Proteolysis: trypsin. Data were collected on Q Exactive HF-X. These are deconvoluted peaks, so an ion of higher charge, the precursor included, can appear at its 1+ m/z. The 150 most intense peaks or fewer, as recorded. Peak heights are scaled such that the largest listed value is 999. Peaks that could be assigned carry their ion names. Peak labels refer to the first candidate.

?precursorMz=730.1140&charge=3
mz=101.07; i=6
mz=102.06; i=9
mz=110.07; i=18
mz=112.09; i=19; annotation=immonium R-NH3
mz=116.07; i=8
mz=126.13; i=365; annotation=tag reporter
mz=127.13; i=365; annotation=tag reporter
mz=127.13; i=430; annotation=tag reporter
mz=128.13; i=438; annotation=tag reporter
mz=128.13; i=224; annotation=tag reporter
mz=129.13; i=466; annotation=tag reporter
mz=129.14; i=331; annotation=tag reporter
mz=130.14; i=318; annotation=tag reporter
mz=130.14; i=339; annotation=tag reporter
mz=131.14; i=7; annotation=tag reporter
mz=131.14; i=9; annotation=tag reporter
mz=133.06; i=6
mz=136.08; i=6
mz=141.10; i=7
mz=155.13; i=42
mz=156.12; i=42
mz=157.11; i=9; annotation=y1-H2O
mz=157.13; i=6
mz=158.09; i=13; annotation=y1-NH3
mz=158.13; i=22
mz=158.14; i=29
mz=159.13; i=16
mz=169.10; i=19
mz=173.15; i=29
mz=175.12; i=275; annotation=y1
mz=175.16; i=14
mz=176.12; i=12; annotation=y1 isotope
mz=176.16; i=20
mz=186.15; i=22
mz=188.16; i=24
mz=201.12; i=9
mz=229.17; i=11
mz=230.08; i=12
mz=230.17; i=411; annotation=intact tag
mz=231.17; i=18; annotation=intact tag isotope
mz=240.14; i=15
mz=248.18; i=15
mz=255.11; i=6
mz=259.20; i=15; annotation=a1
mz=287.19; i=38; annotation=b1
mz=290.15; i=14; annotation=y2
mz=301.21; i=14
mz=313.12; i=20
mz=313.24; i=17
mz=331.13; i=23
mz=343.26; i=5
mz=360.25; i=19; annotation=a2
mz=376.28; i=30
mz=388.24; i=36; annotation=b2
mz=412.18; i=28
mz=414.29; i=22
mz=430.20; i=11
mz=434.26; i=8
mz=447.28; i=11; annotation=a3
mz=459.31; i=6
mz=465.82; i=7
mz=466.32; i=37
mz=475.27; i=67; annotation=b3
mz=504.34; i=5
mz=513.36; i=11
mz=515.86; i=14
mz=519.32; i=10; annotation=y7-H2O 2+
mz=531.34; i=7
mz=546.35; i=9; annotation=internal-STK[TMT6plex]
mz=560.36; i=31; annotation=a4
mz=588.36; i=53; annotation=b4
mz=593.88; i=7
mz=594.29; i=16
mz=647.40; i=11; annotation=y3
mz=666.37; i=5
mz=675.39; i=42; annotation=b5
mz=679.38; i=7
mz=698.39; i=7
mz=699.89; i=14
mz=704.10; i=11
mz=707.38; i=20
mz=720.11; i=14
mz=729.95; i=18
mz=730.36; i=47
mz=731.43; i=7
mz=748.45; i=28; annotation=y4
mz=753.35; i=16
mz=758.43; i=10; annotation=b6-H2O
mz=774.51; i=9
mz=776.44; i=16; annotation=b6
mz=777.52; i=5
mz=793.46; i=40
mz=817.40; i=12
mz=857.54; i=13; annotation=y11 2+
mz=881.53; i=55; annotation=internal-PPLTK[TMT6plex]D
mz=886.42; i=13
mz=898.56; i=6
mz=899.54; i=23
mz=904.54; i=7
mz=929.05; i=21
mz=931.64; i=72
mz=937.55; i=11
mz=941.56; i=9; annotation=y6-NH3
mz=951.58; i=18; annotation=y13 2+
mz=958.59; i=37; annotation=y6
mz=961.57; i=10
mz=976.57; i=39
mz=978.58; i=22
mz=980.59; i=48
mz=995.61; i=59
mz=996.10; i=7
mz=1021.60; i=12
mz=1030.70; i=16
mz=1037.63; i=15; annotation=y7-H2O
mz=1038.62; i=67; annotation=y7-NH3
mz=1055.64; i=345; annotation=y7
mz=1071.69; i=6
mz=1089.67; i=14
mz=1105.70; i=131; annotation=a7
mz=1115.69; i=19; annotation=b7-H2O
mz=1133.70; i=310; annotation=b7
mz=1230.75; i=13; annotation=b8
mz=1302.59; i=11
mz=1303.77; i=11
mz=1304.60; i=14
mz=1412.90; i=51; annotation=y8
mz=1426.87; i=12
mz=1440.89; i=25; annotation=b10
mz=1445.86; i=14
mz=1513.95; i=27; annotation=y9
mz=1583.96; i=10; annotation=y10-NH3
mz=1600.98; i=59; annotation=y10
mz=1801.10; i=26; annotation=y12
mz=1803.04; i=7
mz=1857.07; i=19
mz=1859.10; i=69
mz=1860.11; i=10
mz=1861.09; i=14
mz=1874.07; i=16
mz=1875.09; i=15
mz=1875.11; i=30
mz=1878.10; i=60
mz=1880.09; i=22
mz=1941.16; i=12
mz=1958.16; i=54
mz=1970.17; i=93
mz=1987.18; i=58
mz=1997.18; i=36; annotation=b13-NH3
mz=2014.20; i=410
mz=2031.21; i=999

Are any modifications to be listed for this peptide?
Affirmative: a TMT 6/10/11-plex tag on the N-terminus, a TMT 6/10/11-plex tag on K7 and a TMT 6/10/11-plex tag on K12.

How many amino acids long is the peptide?
It contains 14 residues.

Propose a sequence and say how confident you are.
* [TMT6plex]-GTSISTK[TMT6plex]PPLTK[TMT6plex]DR [0.99]

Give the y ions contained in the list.
y1, y2, y3, y4, y6, y7, y8, y9, y10, y11, y12 and y13.